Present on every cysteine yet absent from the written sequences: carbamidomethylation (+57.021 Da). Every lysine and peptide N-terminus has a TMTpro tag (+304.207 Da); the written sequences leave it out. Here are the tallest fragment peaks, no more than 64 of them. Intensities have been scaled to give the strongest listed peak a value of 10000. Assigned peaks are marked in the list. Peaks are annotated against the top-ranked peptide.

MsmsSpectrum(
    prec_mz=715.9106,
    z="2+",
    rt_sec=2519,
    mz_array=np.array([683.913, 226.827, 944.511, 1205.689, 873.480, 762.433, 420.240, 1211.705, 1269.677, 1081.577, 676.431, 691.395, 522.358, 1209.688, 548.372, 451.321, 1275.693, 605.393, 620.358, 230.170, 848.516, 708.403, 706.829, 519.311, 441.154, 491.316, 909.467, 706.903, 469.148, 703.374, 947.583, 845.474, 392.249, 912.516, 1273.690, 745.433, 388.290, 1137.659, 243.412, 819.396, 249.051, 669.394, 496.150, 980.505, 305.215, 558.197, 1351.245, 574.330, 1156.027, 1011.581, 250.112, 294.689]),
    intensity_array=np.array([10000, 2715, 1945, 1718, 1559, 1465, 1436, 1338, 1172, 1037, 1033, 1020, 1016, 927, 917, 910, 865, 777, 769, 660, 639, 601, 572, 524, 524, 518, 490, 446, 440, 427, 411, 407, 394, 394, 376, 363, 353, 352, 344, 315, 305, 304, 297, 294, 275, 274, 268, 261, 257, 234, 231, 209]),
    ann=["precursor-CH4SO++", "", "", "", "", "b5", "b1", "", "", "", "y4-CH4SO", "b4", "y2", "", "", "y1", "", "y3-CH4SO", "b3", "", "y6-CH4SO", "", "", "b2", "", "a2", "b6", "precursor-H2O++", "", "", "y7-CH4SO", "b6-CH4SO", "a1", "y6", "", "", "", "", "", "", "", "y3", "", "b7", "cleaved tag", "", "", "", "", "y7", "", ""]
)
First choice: DVTAAM(+15.99)AK 99%
Precursor error: -2.1 ppm
Intensity explained: 52%
Bond coverage: 7 of 7
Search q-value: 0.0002
Residues whose order the peaks leave open: none

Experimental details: Protease for the digest: trypsin. Instrument of acquisition: Orbitrap Fusion Lumos.